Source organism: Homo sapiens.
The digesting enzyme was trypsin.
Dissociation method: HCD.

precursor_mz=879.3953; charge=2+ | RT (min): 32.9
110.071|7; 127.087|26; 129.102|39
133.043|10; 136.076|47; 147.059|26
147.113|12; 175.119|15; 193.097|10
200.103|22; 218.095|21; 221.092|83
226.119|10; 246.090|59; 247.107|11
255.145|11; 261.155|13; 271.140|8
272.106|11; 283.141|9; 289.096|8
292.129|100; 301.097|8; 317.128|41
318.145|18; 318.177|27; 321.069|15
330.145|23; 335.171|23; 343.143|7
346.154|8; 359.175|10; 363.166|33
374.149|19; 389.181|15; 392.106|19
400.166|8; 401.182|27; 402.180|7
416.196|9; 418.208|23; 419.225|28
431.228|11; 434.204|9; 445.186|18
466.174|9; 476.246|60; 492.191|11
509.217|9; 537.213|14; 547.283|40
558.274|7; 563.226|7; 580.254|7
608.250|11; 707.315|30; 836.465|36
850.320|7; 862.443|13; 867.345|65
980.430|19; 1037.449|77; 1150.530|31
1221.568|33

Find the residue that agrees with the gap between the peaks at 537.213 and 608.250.
A gap of 71.037 fits alanine (A), residue mass 71.037.

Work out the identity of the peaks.
* 129.10 = y_1-H2O
* 133.04 = imm(C(cam))
* 136.08 = imm(Y)
* 147.11 = y_1
* 200.10 = GAA internal
* 246.09 = b_2-H2O
* 261.16 = y_2
* 289.10 = C[Carbamidomethyl]AG internal
* 317.13 = b_3-H2O
* 318.18 = y_3
* 321.07 = C[Carbamidomethyl]C[Carbamidomethyl] internal
* 392.11 = C[Carbamidomethyl]C[Carbamidomethyl]A internal
* 419.23 = y_4
* 476.25 = y_5
* 509.22 = a_5
* 537.21 = b_5
* 547.28 = y_6
* 580.25 = a_6
* 608.25 = b_6
* 707.32 = y_7
* 850.32 = y_8-NH3
* 867.35 = y_8
* 980.43 = y_9
* 1037.45 = y_10
* 1150.53 = y_11
* 1221.57 = y_12

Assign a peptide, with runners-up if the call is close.
[Carbamyl]-YGAAMALGIC[Carbamidomethyl]C[Carbamidomethyl]AGTGNK
Confidence: high, 99%

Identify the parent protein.
26S proteasome non-ATPase regulatory subunit 1 (PSMD1, Q99460), residues 650 to 666.

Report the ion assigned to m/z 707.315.
The peak at m/z 707.315 comes from y_7, that is, the last 7 residues (CAGTGNK), charge 1+.

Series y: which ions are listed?
y1, y2, y3, y4, y5, y6, y7, y8, y9, y10, y11 and y12.